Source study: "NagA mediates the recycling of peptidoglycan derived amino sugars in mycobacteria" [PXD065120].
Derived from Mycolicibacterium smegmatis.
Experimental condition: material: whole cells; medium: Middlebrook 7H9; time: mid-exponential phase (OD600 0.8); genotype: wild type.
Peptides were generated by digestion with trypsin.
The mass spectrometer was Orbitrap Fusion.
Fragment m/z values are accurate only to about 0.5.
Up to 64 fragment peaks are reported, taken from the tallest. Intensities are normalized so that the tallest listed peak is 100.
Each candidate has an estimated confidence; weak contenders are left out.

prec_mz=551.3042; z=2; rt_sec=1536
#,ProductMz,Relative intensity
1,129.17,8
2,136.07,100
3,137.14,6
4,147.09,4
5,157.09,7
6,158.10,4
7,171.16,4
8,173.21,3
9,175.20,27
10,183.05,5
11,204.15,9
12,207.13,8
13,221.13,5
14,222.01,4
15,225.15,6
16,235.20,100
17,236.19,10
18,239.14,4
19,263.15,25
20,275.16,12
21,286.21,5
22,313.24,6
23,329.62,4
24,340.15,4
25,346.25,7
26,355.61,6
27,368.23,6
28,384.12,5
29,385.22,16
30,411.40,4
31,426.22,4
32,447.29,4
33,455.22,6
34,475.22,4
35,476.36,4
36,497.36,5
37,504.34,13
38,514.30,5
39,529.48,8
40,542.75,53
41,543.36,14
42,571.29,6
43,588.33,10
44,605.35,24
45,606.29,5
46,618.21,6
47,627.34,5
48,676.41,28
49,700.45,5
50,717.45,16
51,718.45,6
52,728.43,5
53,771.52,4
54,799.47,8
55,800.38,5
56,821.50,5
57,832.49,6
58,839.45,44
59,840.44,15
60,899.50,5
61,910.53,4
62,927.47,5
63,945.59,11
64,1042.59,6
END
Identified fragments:
175.20	y1
475.22	y4
588.33	y5
717.45	y6
832.49	y7
945.59	y8
385.22	b3
514.30	b4
627.34	b5
728.43	b6
799.47	b7
157.09	y1-H2O
286.21	y2-NH3
571.29	y5-NH3
368.23	b3-NH3
497.36	b4-NH3
910.53	b8-NH3
129.17	a1
771.52	a7
899.50	a8
542.75	precursor-H2O 2+
718.45	y6 isotope
800.38	b7 isotope
Top candidate: RLDELTAQR [99%]
Modifications: none; Theoretical neutral mass: 1100.5938 Da; Mass error: +0.0 ppm; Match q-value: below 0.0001; Source protein: Uncharacterized protein (MSMEG_4306, A0R095)